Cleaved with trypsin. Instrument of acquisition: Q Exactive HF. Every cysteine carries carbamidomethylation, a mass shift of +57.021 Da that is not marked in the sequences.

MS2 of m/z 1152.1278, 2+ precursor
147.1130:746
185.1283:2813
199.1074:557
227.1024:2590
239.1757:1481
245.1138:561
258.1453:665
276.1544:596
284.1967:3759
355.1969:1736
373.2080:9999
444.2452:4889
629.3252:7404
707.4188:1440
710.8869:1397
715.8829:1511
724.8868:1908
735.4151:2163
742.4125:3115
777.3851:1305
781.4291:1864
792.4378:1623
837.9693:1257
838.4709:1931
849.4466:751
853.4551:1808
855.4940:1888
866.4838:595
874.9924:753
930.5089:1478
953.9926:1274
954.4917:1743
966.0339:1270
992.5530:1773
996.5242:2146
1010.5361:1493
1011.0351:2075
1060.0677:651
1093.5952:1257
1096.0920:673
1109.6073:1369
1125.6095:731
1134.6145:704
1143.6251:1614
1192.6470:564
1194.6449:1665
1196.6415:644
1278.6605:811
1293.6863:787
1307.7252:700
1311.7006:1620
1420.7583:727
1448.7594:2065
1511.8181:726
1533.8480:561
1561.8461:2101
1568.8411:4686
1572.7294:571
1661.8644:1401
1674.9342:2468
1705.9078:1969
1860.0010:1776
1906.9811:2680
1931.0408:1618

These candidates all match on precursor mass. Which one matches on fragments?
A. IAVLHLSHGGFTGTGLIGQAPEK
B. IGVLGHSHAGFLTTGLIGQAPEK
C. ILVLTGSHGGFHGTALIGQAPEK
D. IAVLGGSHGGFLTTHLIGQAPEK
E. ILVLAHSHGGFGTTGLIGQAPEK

Candidate D. Count of matched b and y ions: 24 for A, 18 for B, 18 for C, 38 for D and 18 for E.

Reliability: secure
Peak annotations:
y1: 147.1130
y2: 276.1544
y3: 373.2080
y4: 444.2452
y6: 629.3252
y7: 742.4125
y8: 855.4940
y9: 992.5530
y10: 1093.5952
y11: 1194.6449
y12: 1307.7252
y14: 1511.8181
y15: 1568.8411
y16: 1705.9078
y16++: 853.4551
y19: 1906.9811
y19++: 953.9926
y20++: 1010.5361
y21++: 1060.0677
b2: 185.1283
b3: 284.1967
b8: 735.4151
b9: 792.4378
b10: 849.4466
b11: 996.5242
b12: 1109.6073
b14: 1311.7006
b15: 1448.7594
b15++: 724.8868
b16: 1561.8461
b16++: 781.4291
b17: 1674.9342
b17++: 837.9693
b18++: 866.4838
b19: 1860.0010
b19++: 930.5089
b20: 1931.0408
b20++: 966.0339
y2-H2O: 258.1453
y3-H2O: 355.1969
y8-NH3: 838.4709
b13-H2O: 1192.6470
b14-H2O: 1293.6863
b15-H2O++: 715.8829
a8: 707.4188
a16: 1533.8480
precursor-NH3++: 1143.6251
int PE-CO: 199.1074
int PE: 227.1024
y19++ isotope: 954.4917
y20++ isotope: 1011.0351